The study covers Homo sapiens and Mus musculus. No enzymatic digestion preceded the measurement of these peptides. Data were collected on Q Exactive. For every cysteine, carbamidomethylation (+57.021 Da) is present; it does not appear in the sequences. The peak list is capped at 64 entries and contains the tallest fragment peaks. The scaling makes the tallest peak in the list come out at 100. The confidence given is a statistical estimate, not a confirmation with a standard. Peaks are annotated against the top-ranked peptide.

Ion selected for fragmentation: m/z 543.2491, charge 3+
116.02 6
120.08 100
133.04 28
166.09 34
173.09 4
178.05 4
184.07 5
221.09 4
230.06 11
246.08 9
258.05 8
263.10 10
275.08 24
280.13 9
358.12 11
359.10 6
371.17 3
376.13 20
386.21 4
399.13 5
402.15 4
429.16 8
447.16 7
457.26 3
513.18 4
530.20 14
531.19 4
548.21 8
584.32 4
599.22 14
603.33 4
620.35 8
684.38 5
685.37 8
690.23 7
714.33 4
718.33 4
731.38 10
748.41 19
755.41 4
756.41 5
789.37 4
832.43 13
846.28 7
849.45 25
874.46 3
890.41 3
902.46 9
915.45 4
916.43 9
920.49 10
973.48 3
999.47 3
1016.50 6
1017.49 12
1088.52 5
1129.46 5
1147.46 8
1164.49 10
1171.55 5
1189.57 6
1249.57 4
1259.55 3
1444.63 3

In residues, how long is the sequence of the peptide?
14 residues in total.

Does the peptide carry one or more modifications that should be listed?
None to report.

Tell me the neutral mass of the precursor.
It comes to 1626.725 Da, via (m/z − 1.00728) × 3.

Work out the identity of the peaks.
imm(F) 120.08, a_1 133.04, y_1 166.09, TA internal 173.09, b_2-NH3 258.05, y_2-NH3 263.10, b_2 275.08, y_2 280.13, b_3-H2O 358.12, b_3-NH3 359.10, b_3 376.13, TQR internal 386.21, b_4-H2O 429.16, b_4 447.16, b_5-H2O 530.20, b_5-NH3 531.19, b_5 548.21, y_5-NH3 603.33, y_5 620.35, b_6-H2O 690.23, y_6-NH3 731.38, y_6 748.41, y_7-NH3 832.43, y_7 849.45, y_8 920.49, b_10-NH3 1147.46, b_10 1164.49, b_11-H2O 1259.55, b_13-H2O 1444.63

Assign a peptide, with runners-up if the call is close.
CNTATCATQRLANF 99%

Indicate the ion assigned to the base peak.
m/z 120.08 represents imm(F), namely the immonium ion of phenylalanine.

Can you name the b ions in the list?
b2, b3, b4, b5 and b10.

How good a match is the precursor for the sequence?
The mass error is +0.7 ppm, as the calculated m/z is 543.2487.